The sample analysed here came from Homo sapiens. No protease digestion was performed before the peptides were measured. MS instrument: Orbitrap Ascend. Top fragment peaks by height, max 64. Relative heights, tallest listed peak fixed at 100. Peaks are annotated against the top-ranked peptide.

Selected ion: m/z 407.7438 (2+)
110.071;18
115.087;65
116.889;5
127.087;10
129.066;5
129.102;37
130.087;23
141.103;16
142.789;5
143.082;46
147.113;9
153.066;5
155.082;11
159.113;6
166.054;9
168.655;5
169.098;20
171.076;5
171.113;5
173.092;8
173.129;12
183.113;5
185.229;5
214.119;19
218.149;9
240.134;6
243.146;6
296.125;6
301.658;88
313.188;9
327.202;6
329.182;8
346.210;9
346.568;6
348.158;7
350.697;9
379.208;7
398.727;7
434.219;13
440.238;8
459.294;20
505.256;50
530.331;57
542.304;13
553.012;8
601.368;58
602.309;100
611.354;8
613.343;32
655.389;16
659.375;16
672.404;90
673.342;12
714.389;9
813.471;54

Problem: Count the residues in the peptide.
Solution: 9 amino acid residues.

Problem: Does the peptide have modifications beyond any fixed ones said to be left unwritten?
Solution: None to report.

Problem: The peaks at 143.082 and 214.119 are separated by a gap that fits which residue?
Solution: With a residue mass of 71.037, alanine (A) matches the gap of 71.037.

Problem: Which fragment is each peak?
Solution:
| m/z | ion |
|---|---|
| 115.087 | a2 |
| 129.102 | y1-H2O |
| 130.087 | y1-NH3 |
| 143.082 | b2 |
| 147.113 | y1 |
| 214.119 | b3 |
| 218.149 | y2 |
| 313.188 | int(ALQ) |
| 327.202 | int(AAAL) |
| 329.182 | y3-NH3 |
| 346.210 | y3 |
| 459.294 | y4 |
| 530.331 | y5 |
| 601.368 | y6 |
| 672.404 | y7 |

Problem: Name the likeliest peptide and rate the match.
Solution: AAAAALQAK 99%

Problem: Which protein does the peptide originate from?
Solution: Large ribosomal subunit protein uL4 (RPL4, P36578), residues 356 to 364.

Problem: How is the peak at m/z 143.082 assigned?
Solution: For m/z 143.082, the assignment is b2: the first 2 residues (AA), charge 1+.

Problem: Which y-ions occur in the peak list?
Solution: y1, y2, y3, y4, y5, y6 and y7.